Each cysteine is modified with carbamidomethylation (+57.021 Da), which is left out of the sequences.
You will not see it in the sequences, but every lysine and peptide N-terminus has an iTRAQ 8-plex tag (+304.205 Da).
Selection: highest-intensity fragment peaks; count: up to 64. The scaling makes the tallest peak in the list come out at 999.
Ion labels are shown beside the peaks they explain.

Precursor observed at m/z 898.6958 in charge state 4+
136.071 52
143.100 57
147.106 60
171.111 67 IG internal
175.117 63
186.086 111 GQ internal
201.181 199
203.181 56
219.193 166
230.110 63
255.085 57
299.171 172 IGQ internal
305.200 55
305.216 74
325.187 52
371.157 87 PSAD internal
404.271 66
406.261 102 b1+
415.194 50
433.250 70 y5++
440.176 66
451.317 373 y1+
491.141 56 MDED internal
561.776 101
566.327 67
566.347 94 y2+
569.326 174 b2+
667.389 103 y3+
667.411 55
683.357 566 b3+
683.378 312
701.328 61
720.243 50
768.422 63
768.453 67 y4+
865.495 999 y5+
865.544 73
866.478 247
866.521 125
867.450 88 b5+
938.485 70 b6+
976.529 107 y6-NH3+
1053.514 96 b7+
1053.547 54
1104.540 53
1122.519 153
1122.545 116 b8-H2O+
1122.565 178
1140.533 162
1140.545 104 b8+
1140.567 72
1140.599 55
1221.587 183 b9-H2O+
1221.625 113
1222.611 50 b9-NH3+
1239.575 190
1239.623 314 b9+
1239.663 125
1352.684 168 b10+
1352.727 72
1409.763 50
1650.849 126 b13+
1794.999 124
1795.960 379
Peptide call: TYNPSADSVIGQLASAMDEDTQQPTTDK
Conf.: 0.99
Elemental formula: C137[13C]14H243N39[15N]2O57S
Explained intensity: 52%
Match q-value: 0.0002
Source protein: Nop domain-containing protein (Ahy_B03g068066, A0A445A8J7)
Residues: 434-461
Taxon: Arachis hypogaea
Measured neutral mass: 3590.754 Da

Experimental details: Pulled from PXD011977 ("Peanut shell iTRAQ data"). Biological source: Arachis hypogaea. Sample details: run type: fraction series; material: shell; extract: high-pH reversed-phase peptide fraction; itraq channels: mixed treatment conditions. Digestion of the proteins employed trypsin. Instrument: TripleTOF 5600.